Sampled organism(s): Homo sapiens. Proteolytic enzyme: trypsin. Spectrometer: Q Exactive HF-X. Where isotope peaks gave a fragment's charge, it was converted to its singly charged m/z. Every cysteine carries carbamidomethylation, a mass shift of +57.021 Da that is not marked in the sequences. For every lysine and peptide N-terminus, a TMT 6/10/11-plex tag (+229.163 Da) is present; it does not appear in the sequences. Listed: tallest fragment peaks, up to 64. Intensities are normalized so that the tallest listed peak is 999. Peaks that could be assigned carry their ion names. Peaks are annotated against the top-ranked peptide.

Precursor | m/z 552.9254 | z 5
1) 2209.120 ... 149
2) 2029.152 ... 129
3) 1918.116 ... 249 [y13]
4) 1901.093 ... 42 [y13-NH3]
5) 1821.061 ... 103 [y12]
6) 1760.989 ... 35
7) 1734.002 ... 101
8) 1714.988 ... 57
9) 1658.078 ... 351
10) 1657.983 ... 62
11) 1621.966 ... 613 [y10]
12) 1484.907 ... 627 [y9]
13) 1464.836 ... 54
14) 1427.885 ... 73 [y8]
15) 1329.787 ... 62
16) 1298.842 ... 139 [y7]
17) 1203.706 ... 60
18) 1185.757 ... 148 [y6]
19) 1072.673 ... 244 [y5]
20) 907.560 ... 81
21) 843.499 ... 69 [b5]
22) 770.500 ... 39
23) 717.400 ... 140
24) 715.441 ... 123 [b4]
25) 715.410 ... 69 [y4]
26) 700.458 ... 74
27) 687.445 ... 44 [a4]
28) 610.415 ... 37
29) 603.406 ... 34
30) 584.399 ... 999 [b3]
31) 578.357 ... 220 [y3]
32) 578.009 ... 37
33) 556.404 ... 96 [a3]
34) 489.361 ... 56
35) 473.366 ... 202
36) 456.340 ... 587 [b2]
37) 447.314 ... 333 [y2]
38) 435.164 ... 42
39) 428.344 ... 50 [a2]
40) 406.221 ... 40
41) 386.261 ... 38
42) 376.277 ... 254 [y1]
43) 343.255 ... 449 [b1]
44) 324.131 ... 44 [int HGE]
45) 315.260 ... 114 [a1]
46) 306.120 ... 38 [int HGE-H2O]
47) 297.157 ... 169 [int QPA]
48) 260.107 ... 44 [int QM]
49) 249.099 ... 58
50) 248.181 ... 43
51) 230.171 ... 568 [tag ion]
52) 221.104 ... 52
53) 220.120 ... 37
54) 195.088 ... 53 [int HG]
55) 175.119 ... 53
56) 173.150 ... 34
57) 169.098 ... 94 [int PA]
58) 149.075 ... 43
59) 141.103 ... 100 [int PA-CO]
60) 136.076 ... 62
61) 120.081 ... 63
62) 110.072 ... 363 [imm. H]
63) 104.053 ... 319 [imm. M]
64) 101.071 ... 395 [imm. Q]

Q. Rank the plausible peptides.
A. LLQMQPAQHGEIIKHMAK
Certainty: very strong

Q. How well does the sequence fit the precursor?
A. Using the theoretical m/z of 552.9255, one obtains an error of -0.2 ppm.

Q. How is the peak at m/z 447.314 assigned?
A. The m/z 447.314 peak is y2, meaning the last 2 residues (AK), charge 1+.

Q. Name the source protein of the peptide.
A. AP-3 complex subunit beta-1 (AP3B1, O00203), residues 468 to 485.